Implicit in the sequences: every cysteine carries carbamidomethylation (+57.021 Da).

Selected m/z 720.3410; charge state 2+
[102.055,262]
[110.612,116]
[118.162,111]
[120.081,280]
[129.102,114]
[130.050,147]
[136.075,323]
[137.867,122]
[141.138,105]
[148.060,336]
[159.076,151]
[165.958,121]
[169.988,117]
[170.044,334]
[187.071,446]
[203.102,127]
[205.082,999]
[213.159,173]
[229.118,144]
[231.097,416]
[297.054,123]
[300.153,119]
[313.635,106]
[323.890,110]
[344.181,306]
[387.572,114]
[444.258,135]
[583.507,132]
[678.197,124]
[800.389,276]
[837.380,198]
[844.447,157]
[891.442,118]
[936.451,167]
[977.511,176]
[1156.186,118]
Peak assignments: 148.060 -> y1 +E; 205.082 -> y2 +G; 231.097 -> b2 +TE; 344.181 -> b3 +L; 837.380 -> b7; 936.451 -> b8 +V; 130.050 -> y1-H2O; 187.071 -> y2-H2O; 300.153 -> y3-H2O; 203.102 -> a2; 213.159 -> int(LV); 229.118 -> int(VE); 102.055 -> immonium E; 136.075 -> immonium Y
Putative IDs: {"TELYGCLVEGIGE": "firm"}
Modified residues: only the fixed ones
Matched intensity: 56%
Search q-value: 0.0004
Protein match: Uncharacterized protein LOC116289133 (LOC116289133, A0A6P8H652)
Neutral mass: 1438.667 Da

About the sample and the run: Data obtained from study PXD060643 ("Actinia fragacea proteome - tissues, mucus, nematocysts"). Organism(s): Actinia fragacea. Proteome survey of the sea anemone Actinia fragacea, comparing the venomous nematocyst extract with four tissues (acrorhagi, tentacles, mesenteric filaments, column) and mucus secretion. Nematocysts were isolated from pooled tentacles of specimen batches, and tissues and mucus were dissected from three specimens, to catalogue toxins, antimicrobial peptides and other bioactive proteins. The sample: material: nematocysts; extract: SDT buffer protein extract, trypsin digest. Digestion protease: trypsin. The instrument in this experiment was Q Exactive HF.